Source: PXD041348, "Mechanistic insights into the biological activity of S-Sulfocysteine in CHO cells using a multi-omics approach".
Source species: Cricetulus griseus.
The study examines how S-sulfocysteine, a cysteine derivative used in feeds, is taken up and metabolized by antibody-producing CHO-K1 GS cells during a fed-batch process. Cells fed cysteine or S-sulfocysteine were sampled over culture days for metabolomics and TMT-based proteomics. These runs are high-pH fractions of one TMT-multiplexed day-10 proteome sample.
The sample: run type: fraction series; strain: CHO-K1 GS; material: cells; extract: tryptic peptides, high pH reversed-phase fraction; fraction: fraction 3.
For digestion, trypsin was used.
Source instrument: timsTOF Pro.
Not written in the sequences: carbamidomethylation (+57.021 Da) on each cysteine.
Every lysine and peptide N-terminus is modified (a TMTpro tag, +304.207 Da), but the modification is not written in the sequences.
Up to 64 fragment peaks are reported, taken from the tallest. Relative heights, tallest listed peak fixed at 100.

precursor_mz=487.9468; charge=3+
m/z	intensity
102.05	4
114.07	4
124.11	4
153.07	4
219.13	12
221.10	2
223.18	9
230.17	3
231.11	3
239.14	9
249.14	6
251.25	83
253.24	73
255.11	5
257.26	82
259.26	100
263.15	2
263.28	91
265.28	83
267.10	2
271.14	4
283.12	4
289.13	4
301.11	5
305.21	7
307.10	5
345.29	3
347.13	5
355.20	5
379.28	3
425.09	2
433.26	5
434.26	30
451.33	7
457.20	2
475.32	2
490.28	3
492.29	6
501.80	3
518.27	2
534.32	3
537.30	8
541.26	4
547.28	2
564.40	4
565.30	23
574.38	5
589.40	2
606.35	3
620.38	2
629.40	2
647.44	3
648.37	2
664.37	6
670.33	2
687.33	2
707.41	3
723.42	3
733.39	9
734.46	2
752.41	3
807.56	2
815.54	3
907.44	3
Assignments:
ion	m/z
y1	451.33
y2	564.40
b1	434.26
b2	565.30
b3	664.37
y3-CH4SO	647.44
b2-H2O	547.28
b4-H2O	733.39
a2	537.30
tag ion	305.21
Interpretation: EMVSM(+15.99)LK, strong, 90%
Modifications: oxidation on M5
Molecular formula: C51[13C]14H114N10[15N]4O18S2
Calculated monoisotopic mass: 1460.8228 Da
Precursor error: -2.9 ppm
Intensity explained: 12%
Bond coverage: 5 of 6
Stretches of unproven order: S4-M5